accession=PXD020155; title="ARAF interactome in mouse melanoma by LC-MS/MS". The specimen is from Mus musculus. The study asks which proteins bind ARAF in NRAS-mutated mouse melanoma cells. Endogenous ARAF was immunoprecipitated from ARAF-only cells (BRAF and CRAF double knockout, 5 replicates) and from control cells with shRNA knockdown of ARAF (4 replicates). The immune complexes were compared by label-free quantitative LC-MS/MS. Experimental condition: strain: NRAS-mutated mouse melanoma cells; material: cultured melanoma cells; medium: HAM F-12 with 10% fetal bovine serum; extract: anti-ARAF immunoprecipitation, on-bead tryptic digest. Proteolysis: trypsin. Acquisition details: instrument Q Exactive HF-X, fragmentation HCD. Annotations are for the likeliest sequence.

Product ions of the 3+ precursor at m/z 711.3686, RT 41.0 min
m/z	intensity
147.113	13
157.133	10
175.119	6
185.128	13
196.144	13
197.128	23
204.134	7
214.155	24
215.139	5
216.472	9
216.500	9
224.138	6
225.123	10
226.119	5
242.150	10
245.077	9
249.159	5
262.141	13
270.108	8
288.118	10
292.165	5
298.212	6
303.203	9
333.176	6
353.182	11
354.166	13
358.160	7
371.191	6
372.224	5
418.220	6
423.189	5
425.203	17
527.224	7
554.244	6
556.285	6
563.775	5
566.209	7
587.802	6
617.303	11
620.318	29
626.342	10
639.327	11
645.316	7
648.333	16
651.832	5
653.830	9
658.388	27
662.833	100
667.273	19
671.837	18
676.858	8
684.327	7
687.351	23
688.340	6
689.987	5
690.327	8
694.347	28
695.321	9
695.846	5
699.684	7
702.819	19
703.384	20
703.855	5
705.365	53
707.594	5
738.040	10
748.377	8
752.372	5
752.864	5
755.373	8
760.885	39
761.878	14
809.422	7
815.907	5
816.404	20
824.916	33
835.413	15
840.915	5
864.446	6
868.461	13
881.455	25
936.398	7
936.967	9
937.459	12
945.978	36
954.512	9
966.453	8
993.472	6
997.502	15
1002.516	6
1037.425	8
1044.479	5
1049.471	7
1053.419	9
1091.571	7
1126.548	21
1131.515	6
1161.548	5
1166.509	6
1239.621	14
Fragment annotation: 147.113 y1; 617.303 y5; 587.802 y10 2+; 651.832 y11 2+; 687.351 y12 2+; 760.885 y13 2+; 824.916 y14 2+; 881.455 y15 2+; 945.978 y16 2+; 1002.516 y17 2+; 242.150 b2; 371.191 b3; 752.372 y13-NH3 2+; 815.907 y14-H2O 2+; 816.404 y14-NH3 2+; 936.967 y16-H2O 2+; 937.459 y16-NH3 2+; 224.138 b2-H2O; 225.123 b2-NH3; 353.182 b3-H2O; 354.166 b3-NH3; 997.502 b9-H2O; 214.155 a2; 705.365 prec-H2O 3+
Peptide: QIEIQFAQGDRKTPNQMK (confident)
PTMs: none
Calculated mass: 2131.0844 Da
Error: -0.2 ppm
Intensity explained: 32%
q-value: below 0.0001
From protein: Serine/arginine-rich splicing factor 10 (Srsf10, Q9R0U0)
Protein positions: 80-97
Order not fixed by the main ion series: G9-T13, P14-M17
Probably mixed in: QFRTEM[+15.9949]EDLMSSKDDVGK, charge 3, m/z 711.33; its peaks: 204.134 y2; 303.203 y3; 748.377 y7; 835.413 y8; 966.453 y9; 1166.509 b9